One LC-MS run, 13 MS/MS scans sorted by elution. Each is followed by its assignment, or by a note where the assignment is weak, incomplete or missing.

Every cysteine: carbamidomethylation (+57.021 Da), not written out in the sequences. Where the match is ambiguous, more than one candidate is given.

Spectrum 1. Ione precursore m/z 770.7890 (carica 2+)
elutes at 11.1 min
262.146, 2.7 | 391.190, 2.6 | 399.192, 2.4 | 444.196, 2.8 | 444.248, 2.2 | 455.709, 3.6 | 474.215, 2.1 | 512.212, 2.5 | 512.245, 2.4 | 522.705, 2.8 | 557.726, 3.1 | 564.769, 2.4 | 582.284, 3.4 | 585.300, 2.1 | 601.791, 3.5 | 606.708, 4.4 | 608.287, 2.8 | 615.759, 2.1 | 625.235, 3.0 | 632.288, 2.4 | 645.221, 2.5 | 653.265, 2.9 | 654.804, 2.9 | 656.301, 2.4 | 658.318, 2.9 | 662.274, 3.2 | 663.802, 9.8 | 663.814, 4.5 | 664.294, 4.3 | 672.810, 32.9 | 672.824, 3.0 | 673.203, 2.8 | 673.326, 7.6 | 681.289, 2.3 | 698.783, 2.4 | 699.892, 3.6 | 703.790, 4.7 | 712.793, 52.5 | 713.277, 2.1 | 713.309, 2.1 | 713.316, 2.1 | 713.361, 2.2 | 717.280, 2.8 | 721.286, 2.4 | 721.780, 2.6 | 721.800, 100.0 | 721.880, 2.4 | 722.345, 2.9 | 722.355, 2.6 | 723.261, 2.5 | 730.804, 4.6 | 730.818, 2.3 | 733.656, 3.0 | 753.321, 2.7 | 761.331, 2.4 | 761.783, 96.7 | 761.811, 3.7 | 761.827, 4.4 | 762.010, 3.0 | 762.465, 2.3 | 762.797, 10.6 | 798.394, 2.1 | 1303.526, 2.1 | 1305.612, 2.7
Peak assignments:
262.146  y2
391.190  y3
645.221  y5
522.705  y8++
653.265  b5
662.274  y6-H3PO4
399.192  b4-H3PO4
721.800  precursor-H3PO4++
761.783  precursor-H2O++
Matches: {"ES[+79.9663]LSRQDS[+79.9663]SESR": "40%", "ES[+79.9663]LSRQDSS[+79.9663]ESR": "25%", "ESLS[+79.9663]RQDS[+79.9663]SESR": "20%", "ESLS[+79.9663]RQDSS[+79.9663]ESR": "10%"}
Too few site-determining ions to place the modification firmly.

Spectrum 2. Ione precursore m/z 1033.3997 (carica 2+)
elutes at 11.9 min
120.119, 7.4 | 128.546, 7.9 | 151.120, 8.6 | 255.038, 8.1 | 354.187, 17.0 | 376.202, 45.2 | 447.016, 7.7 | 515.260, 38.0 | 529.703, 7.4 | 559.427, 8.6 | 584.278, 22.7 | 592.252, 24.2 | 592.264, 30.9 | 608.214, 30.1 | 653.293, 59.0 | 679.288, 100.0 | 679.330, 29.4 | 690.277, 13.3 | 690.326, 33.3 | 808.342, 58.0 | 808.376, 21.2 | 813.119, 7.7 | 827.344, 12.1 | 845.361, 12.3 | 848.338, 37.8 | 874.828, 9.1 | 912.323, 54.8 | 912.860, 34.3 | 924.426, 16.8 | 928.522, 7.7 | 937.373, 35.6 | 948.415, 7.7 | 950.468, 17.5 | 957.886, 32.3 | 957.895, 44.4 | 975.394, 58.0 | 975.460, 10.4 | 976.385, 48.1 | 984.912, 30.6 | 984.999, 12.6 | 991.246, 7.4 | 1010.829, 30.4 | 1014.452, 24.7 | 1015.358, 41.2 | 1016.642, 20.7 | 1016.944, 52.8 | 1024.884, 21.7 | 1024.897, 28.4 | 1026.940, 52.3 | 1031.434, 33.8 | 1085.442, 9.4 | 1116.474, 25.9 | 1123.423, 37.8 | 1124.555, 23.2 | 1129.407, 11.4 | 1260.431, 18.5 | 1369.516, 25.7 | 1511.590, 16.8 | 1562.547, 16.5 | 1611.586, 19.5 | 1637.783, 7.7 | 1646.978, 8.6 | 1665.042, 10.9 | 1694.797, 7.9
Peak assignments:
592.252  y5
679.288  y6
808.342  y7
937.373  y8
1123.423  y10
912.323  y17++
1129.407  b11
584.278  b6-H2O
845.361  b9-H3PO4
1031.434  b11-H3PO4
1024.884  precursor-NH3++
Matches: {"EIQSGSS[+79.9663]SSDAEESSEDNK": "30%", "EIQS[+79.9663]GSSSSDAEESSEDNK": "25%", "EIQSGS[+79.9663]SSSDAEESSEDNK": "15%", "EIQSGSSS[+79.9663]SDAEESSEDNK": "15%"}
Too few site-determining ions to place the modification firmly.

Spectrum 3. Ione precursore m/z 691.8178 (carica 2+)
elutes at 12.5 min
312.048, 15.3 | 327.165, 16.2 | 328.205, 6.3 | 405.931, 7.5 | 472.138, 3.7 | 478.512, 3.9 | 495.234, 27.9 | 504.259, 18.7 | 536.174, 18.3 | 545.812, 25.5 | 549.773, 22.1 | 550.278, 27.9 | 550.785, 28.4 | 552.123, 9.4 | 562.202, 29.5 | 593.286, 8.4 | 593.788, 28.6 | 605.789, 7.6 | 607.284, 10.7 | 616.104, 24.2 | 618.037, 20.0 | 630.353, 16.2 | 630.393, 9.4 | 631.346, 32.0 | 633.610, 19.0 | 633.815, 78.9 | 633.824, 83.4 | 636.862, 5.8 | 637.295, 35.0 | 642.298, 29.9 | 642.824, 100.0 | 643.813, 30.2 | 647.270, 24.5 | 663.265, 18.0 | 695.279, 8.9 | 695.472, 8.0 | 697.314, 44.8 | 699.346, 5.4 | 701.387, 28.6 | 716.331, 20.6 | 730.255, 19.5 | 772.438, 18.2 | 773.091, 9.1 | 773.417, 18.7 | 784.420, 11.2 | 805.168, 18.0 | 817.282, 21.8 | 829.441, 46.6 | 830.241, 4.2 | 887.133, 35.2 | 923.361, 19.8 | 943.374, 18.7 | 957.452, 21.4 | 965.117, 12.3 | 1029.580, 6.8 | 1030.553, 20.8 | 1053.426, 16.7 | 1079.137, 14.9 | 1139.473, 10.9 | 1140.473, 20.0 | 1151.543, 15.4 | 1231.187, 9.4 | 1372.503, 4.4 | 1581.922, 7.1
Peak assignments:
630.353  y5
701.387  y6
829.441  y8
1139.473  b11
549.773  y11-H3PO4++
593.286  y12-H3PO4++
327.165  b4-H3PO4
536.174  b5-H2O
642.824  precursor-H3PO4++
550.278  y11-H3PO4++ isotope
Matches: {"VSS[+79.9663]AEGAAKEEPK": "90%", "VS[+79.9663]SAEGAAKEEPK": "5%"}
Too few site-determining ions to place the modification firmly.
Molecular formula: C54H92N15O25P | Mass error: +6.1 ppm

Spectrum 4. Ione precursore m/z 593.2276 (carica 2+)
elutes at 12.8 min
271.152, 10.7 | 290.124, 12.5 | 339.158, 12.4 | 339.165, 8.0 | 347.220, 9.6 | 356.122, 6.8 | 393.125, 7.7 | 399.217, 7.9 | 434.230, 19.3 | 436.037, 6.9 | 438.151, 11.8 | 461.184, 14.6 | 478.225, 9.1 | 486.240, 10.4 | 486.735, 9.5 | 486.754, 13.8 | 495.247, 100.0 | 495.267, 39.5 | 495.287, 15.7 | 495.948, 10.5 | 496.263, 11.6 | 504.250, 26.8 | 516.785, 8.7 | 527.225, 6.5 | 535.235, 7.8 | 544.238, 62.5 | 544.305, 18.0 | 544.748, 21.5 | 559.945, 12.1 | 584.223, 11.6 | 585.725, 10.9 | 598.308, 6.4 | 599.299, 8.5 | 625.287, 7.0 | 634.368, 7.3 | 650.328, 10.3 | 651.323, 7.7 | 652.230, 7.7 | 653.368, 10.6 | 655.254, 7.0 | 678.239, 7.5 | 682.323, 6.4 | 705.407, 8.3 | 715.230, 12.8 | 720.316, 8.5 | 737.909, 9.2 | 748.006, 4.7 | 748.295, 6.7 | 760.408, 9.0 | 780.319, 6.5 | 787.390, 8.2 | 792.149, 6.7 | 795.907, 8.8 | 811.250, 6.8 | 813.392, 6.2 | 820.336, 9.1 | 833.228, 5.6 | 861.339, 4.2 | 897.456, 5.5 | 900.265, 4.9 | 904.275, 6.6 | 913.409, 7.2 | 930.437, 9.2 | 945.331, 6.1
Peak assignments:
434.230  y4
748.295  y6
271.152  b2
438.151  b3
650.328  y6-H3PO4
544.238  precursor-H3PO4++
584.223  precursor-H2O++
Matches: {"RNS[+79.9663]S[+79.9663]FSTAR": "50%", "RNS[+79.9663]SFS[+79.9663]TAR": "30%", "RNS[+79.9663]SFST[+79.9663]AR": "10%"}
Too few site-determining ions to place the modification firmly.

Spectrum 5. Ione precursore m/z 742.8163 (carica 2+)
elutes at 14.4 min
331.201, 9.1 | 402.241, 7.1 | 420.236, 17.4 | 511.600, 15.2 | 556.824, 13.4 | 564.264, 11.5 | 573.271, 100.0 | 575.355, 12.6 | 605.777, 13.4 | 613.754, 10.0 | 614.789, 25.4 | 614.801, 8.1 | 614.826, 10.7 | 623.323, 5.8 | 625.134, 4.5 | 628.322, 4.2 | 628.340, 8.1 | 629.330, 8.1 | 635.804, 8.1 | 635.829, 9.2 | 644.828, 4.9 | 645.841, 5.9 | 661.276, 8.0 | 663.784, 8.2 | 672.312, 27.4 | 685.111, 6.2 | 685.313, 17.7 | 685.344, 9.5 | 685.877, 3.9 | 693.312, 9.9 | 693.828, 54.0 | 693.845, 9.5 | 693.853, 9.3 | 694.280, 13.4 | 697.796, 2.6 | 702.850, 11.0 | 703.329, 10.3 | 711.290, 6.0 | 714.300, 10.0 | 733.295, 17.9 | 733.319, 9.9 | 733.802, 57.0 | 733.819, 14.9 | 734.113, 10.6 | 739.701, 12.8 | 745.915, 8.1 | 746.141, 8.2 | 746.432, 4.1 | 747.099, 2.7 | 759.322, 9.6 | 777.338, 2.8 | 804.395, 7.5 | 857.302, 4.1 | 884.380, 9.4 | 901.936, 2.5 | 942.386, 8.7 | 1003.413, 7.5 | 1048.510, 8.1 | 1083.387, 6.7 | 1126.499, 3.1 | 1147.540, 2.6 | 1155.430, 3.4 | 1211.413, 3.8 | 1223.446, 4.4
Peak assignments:
331.201  y3
402.241  y4
628.322  y6
573.271  y10++
663.784  y11++
714.300  y12++
857.302  b7
1083.387  b9
564.264  y10-H2O++
614.789  y11-H3PO4++
759.322  b7-H3PO4
1223.446  b11-H2O
693.828  precursor-H3PO4++
733.802  precursor-H2O++
Matches: {"GTT[+79.9663]PPRS[+79.9663]PEASPK": "98%"}
Molecular formula: C56H95N17O26P2 | Mass error: +4.8 ppm

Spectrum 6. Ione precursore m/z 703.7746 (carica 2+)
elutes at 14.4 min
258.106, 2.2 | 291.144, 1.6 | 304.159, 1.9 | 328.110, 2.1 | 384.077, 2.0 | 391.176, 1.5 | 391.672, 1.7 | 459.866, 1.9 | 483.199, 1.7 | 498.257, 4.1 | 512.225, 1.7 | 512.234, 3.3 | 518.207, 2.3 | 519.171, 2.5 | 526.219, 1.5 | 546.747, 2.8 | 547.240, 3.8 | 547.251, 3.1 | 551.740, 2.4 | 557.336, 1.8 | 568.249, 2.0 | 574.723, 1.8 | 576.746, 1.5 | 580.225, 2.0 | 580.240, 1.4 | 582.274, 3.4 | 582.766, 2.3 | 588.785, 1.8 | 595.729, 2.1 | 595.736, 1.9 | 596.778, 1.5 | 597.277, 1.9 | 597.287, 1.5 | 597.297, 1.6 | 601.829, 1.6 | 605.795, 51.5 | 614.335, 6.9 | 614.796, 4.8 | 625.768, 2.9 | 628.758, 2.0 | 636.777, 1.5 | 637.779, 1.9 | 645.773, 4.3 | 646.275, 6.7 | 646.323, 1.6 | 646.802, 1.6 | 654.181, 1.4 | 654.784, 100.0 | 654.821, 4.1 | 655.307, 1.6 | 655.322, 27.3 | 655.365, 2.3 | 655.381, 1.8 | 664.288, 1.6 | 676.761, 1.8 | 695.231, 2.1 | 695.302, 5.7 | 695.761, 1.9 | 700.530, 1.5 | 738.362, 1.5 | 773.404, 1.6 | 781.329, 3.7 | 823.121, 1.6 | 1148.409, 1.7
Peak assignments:
304.159  y2
614.335  y5
781.329  y6
391.176  y6++
512.234  y8++
595.736  y9++
384.077  b3
546.747  y9-H3PO4++
695.231  b6-H3PO4
654.784  precursor-H3PO4++
547.251  y9-H3PO4++ isotope
Matches: {"SES[+79.9663]LES[+79.9663]PRGER": "90%", "S[+79.9663]ESLES[+79.9663]PRGER": "5%"}
Too few site-determining ions to place the modification firmly.
Molecular formula: C49H85N17O27P2 | Mass error: +5.0 ppm

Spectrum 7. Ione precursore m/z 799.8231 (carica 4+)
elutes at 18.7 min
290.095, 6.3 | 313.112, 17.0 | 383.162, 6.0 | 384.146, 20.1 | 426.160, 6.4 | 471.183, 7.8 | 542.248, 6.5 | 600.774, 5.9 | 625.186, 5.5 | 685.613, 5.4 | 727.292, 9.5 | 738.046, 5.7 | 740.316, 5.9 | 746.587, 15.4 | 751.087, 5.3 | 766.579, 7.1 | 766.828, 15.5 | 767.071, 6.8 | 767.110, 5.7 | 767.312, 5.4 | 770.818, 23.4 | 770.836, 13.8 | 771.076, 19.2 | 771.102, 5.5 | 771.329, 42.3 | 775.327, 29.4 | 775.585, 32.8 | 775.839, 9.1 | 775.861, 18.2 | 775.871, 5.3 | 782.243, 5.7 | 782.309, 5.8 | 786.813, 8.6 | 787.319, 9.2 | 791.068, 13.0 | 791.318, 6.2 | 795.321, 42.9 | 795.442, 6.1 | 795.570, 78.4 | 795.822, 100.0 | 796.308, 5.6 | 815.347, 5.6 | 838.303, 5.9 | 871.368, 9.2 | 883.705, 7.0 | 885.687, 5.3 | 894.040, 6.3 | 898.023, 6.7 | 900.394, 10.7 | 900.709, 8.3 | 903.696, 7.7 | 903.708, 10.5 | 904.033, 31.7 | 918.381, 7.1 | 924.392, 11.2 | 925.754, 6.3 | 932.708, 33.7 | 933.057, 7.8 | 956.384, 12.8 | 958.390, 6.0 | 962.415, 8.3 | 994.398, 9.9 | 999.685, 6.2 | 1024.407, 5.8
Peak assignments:
542.248  y4
838.303  y6
727.292  y17+++
903.696  y22+++
932.708  y23+++
956.384  y24+++
994.398  y25+++
918.381  b9
766.828  b14++
885.687  b23+++
740.316  y6-H3PO4
313.112  b3-NH3
383.162  b4-H2O
384.146  b4-NH3
471.183  b5-NH3
771.329  b8-H2O
775.327  precursor-H3PO4++++
795.321  precursor-H2O++++
795.570  precursor-NH3++++
775.585  precursor-H3PO4++++ isotope
775.839  precursor-H3PO4++++ 2nd isotope
795.822  precursor-NH3++++ isotope
Matches: {"QSNASSDVEVEEKETSVS[+79.9663]KEDT[+79.9663]DHEEK": "35%", "QSNASSDVEVEEKETS[+79.9663]VSKEDT[+79.9663]DHEEK": "30%", "QSNASSDVEVEEKET[+79.9663]SVSKEDT[+79.9663]DHEEK": "10%", "QSNASS[+79.9663]DVEVEEKETSVSKEDT[+79.9663]DHEEK": "10%"}
Too few site-determining ions to place the modification firmly.

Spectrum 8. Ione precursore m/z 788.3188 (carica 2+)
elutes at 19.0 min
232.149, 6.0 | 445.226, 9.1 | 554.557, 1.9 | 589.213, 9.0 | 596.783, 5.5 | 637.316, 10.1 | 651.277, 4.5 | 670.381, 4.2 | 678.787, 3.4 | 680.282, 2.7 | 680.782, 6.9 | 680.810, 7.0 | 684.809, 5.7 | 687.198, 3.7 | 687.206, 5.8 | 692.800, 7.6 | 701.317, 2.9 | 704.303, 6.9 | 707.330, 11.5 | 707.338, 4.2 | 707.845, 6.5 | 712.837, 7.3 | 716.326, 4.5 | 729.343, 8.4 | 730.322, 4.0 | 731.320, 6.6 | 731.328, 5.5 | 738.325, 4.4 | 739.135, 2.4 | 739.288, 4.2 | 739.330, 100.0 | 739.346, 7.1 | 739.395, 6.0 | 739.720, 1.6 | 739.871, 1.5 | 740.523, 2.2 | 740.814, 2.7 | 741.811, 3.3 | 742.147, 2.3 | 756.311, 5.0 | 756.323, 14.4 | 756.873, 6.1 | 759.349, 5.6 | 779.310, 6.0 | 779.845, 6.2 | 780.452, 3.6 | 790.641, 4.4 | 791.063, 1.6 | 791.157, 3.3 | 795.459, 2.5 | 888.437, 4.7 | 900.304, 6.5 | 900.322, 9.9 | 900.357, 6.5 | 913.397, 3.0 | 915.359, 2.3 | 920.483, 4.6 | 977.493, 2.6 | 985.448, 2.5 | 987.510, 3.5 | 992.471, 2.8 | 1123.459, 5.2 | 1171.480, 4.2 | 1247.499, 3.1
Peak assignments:
445.226  y7++
596.783  y10++
680.282  y11++
687.198  b6
900.304  b8
589.213  b6-H3PO4
739.330  precursor-H3PO4++
756.323  precursor-CH4SO++
779.310  precursor-H2O++
Matches: {"TDS[+79.9663]TSDGRPAWM[+15.9949]R": "65%", "TDSTS[+79.9663]DGRPAWM[+15.9949]R": "15%"}
Too few site-determining ions to place the modification firmly.

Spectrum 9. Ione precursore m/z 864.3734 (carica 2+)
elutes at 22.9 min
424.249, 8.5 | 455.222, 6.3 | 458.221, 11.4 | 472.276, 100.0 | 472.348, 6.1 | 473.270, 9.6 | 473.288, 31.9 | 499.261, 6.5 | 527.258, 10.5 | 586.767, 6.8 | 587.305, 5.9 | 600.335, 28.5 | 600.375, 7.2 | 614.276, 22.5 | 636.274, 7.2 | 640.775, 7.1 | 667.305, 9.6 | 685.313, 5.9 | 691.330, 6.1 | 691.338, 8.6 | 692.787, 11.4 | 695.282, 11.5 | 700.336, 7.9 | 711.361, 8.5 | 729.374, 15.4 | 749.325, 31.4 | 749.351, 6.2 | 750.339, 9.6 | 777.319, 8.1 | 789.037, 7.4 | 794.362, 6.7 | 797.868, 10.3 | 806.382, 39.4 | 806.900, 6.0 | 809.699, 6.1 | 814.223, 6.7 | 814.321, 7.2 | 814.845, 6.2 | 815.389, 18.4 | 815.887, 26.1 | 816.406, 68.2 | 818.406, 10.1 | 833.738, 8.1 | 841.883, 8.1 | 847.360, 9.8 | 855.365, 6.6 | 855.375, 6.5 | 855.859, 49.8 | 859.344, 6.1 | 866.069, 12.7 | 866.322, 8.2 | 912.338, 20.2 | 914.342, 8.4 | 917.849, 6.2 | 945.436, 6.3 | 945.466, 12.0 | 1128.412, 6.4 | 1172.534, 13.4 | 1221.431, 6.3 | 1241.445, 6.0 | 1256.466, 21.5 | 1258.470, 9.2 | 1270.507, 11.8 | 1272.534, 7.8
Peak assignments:
472.276  y4
600.335  y5
729.374  y6
816.406  y7
945.466  y8
1270.507  y11
692.787  y12++
749.325  y13++
458.221  b4
912.338  b8
1128.412  b10
1256.466  b11
711.361  y6-H2O
1172.534  y11-H3PO4
586.767  y11-H3PO4++
700.336  y13-H3PO4++
614.276  b6-H3PO4
685.313  b7-H3PO4
815.389  precursor-H3PO4++
855.365  precursor-H2O++
855.859  precursor-NH3++
815.887  precursor-H3PO4++ isotope
Matches: {"TELNSS[+79.9663]AESEQPLDK": "60%", "TELNS[+79.9663]SAESEQPLDK": "35%"}
Too few site-determining ions to place the modification firmly.

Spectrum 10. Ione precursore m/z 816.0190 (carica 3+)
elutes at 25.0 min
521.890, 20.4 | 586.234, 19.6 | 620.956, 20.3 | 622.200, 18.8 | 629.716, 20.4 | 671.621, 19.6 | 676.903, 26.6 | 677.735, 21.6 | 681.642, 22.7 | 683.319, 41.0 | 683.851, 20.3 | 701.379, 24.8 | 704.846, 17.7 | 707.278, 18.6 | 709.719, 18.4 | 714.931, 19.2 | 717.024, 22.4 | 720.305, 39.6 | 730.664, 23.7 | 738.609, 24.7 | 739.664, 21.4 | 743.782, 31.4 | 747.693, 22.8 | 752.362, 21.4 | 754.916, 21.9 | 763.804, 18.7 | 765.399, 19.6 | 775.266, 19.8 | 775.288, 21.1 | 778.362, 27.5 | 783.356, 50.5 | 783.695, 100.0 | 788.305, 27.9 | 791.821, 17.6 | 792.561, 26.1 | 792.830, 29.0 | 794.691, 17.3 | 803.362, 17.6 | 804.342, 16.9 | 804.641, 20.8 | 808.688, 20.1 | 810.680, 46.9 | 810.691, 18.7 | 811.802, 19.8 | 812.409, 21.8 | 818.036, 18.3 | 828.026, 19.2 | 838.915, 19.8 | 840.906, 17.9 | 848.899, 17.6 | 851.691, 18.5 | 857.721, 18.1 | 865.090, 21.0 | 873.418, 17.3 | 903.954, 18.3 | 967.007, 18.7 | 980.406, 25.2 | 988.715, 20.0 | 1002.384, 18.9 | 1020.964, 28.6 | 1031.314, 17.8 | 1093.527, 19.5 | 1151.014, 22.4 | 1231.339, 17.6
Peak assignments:
701.379  y12++
765.399  y13++
848.899  y14++
1020.964  y17++
622.200  b5
629.716  b10++
743.782  b12++
783.356  precursor-H3PO4+++
794.691  precursor-CH4SO+++
783.695  precursor-H3PO4+++ isotope
Matches: {"M[+15.9949]EEESQS[+79.9663]QGRDLTLEENQVK": "70%", "M[+15.9949]EEESQSQGRDLT[+79.9663]LEENQVK": "15%", "M[+15.9949]EEES[+79.9663]QSQGRDLTLEENQVK": "5%"}
Too few site-determining ions to place the modification firmly.

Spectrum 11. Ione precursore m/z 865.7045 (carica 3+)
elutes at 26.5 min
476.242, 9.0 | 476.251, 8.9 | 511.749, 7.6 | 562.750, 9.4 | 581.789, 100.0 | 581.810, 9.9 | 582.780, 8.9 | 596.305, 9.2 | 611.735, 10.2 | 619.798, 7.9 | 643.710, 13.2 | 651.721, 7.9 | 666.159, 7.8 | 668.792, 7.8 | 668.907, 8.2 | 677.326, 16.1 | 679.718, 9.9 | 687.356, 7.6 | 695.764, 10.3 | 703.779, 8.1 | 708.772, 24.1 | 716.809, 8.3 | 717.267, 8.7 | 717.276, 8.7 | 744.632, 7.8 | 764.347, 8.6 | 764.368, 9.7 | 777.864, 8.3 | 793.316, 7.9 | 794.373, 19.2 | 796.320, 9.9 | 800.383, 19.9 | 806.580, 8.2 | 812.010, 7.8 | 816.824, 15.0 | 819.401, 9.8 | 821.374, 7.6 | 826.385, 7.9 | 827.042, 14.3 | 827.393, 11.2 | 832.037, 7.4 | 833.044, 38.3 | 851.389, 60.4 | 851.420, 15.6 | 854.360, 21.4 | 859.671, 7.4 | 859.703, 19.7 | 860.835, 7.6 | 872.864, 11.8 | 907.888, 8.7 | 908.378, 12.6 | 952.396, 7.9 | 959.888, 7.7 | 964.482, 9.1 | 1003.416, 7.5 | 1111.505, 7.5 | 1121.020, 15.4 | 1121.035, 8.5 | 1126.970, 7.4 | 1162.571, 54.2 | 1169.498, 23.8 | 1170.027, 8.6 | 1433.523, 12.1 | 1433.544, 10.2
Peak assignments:
677.326  y6
764.347  y7
851.389  y8
964.482  y9
1162.571  y11
581.789  y11++
1169.498  y21++
1433.544  b12
717.267  b12++
872.864  b15++
959.888  b17++
1003.416  b18++
611.735  b11-H3PO4++
651.721  b11-H2O++
716.809  b13-H3PO4++
1111.505  b21-H3PO4++
833.044  precursor-H3PO4+++
859.703  precursor-H2O+++
Matches: {"EQGTES[+79.9663]RSST[+79.9663]PLPTISSSAENTR": "20%", "EQGT[+79.9663]ESRSST[+79.9663]PLPTISSSAENTR": "10%", "EQGTESRSS[+79.9663]T[+79.9663]PLPTISSSAENTR": "10%", "EQGTES[+79.9663]RSS[+79.9663]TPLPTISSSAENTR": "10%"}
Too few site-determining ions to place the modification firmly.

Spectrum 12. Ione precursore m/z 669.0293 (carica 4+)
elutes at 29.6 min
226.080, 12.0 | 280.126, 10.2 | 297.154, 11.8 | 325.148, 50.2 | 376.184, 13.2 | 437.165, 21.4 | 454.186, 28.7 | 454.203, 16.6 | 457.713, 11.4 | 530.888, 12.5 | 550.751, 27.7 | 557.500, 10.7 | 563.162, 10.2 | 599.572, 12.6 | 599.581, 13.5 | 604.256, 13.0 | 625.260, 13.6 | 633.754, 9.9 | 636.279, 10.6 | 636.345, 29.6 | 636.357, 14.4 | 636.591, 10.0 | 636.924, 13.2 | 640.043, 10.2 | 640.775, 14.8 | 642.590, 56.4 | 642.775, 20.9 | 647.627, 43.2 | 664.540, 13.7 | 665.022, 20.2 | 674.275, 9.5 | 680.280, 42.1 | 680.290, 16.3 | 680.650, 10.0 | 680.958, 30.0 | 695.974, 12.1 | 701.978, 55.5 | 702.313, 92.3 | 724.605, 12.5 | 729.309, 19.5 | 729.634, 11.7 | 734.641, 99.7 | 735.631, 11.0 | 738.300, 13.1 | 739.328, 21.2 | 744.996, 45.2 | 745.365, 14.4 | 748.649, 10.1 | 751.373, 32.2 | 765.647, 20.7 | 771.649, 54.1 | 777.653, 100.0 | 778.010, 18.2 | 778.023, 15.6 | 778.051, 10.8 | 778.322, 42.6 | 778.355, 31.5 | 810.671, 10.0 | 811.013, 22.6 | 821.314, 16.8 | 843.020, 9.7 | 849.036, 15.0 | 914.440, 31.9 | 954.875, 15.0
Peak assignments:
636.345  y5
751.373  y6
376.184  y6++
914.440  y7
457.713  y7++
550.751  y9++
599.572  y14+++
642.590  y15+++
680.280  y16+++
734.641  y17+++
777.653  y18+++
810.671  y19+++
642.775  y11-H3PO4++
954.875  y15-NH3++
226.080  b2-H2O
325.148  b3-H2O
454.186  b4-H2O
811.013  y19+++ isotope
Matches: {"ENVEYIEREES[+79.9663]DGEYDEFGRK": "80%", "ENVEY[+79.9663]IEREESDGEYDEFGRK": "20%"}
Too few site-determining ions to place the modification firmly.

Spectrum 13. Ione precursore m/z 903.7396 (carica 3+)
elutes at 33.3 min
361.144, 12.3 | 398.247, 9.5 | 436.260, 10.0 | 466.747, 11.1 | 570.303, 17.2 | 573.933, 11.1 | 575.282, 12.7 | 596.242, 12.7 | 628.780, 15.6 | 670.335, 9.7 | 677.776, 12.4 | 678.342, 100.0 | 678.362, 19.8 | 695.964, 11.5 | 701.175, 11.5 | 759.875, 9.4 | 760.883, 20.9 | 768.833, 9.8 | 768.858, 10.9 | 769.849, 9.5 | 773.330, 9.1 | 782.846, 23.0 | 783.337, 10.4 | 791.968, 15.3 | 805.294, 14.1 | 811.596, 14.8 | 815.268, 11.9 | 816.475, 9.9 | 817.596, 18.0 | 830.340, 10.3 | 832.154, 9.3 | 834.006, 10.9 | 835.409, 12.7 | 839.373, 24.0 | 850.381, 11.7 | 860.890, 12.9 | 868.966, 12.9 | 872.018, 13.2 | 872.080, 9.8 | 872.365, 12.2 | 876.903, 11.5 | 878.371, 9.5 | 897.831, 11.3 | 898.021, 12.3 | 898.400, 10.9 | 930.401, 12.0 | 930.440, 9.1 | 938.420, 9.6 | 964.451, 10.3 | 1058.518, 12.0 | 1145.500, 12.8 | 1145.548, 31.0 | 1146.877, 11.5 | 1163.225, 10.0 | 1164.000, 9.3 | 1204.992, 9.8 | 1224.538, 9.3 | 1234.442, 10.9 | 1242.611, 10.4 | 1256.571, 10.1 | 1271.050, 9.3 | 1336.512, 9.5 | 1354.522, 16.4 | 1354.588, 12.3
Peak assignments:
930.440  y9
1058.518  y10
1145.548  y11
678.342  y13++
759.875  y14++
596.242  b10++
1354.522  b11
677.776  b11++
782.846  b13++
1145.500  b20++
1224.538  b22++
1204.992  y21-NH3++
964.451  b9-H3PO4
1256.571  b11-H3PO4
1336.512  b11-H2O
628.780  b11-H3PO4++
898.400  b16-H3PO4++
Matches: {"AVLTS[+79.9663]QKSS[+79.9663]EYPISQNPEGLSADK": "25%", "AVLTS[+79.9663]QKS[+79.9663]SEYPISQNPEGLSADK": "20%", "AVLTSQKS[+79.9663]S[+79.9663]EYPISQNPEGLSADK": "10%", "AVLT[+79.9663]SQKSS[+79.9663]EYPISQNPEGLSADK": "10%"}
Too few site-determining ions to place the modification firmly.

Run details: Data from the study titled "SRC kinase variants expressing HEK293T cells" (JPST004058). The sample was obtained from Homo sapiens. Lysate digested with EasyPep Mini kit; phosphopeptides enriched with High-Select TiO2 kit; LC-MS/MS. Experimental condition: strain: HEK293T; material: cell lysate; extract: TiO2 phosphopeptide enrichment; genotype: GFP only (control). Proteins were digested with trypsin.